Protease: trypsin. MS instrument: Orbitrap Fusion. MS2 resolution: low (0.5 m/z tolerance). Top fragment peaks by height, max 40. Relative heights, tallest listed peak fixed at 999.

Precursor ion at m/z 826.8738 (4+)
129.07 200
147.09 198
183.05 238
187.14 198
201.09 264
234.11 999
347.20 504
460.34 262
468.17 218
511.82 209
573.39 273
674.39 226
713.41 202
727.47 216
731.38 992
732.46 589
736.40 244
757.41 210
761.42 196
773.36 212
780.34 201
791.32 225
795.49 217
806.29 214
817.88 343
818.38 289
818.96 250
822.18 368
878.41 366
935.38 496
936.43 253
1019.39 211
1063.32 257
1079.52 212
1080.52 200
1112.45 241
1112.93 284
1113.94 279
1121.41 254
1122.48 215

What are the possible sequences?
EAEGC[+57.0215]DC[+57.0215]LQGFTM[+15.9949]THSLGGGTGSGM[+15.9949]GTLLISK
Match probability: 0.98

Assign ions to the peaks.
ion	m/z
y2	234.11
y7	731.38
y7 13C	732.46
y3	347.20
y9	935.38
b7	822.18
y8	878.41
y5	573.39
b2	201.09
y4	460.34
b9	1063.32
y23++	1121.41
y9 13C	936.43
y23-H2O++	1112.45
b2-H2O	183.05
y6	674.39
y9++ or b8++	468.17
y11	1079.52
y21++	1019.39
y10++	511.82
y7-H2O	713.41
y1-H2O	129.07
y1	147.09

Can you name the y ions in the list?
y1, y2, y3, y4, y5, y6, y7, y8, y9, y10, y11, y21 and y23.